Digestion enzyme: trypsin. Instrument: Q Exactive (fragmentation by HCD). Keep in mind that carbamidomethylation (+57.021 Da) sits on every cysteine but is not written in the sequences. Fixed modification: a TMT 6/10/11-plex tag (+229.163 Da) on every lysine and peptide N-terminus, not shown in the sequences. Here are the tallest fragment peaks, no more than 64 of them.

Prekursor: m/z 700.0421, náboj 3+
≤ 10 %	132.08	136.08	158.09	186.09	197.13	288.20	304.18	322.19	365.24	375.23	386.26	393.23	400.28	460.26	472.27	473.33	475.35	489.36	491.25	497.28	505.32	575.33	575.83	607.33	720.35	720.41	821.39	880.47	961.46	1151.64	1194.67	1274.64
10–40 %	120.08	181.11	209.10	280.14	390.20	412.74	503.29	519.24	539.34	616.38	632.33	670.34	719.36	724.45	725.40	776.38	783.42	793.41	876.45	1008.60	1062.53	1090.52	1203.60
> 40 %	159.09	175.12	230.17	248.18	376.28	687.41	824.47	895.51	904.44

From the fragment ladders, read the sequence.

The 3+ precursor ion, m/z 700.0421, has neutral mass 2097.104 Da.

Take water plus a proton (19.018) as the start and read the y series from the C-terminus:
y1 175.12: +156.10 = R
y3 375.23: +200.11 = a gap that fits L/I + S, or T + V (order open)
y4 503.29: +128.06 = Q
y5 616.38: +113.09 = L/I
y6 687.41: +71.03 = A
y7 824.47: +137.06 = H
y8 895.51: +71.04 = A
y9 1008.60: +113.09 = L/I
y10 1194.67: +186.07 = W
From the final y ion to the full peptide (MH+): 903.44 = a gap (residues unknown)

From the N-terminus, the b series, with one proton (1.007) as its origin:
b1 390.20: +389.19 = C(+57.02) with the terminal +229.16
b2 519.24: +129.04 = E
b3 632.33: +113.09 = L/I
b4 719.36: +87.03 = S
b5 776.38: +57.02 = G
b6 904.44: +128.06 = Q
b7 1090.52: +186.08 = W
b8 1203.60: +113.08 = L/I
b9 1274.64: +71.04 = A

That gives CELSGQWLAHALQ[200.11]R; these steps do not settle the rest. Any L could be I.

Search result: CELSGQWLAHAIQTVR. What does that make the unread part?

TV accounts for the 200.11 gap (calc. 200.116).
Whole peptide: calculated 2097.099 Da, measured 2097.104.

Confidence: 99%
Assigned peaks: y1-NH3 at 158.09 | Imm-W at 159.09 | y1 at 175.12 | internal AH-CO at 181.11 | internal GQ at 186.09 | internal AH at 209.10 | whole tag at 230.17 | internal AHA at 280.14 | internal LAH at 322.19 | y3 at 375.23 | b1 at 390.20 | internal LAHA at 393.23 | y7(2+) at 412.74 | a2 at 491.25 | y4 at 503.29 | b2 at 519.24 | y5 at 616.38 | b3 at 632.33 | y6 at 687.41 | b4 at 719.36 | b5 at 776.38 | y7 at 824.47 | a6 at 876.45 | y8 at 895.51 | b6 at 904.44 | y9 at 1008.60 | a7 at 1062.53 | b7 at 1090.52 | y10 at 1194.67 | b8 at 1203.60 | b9 at 1274.64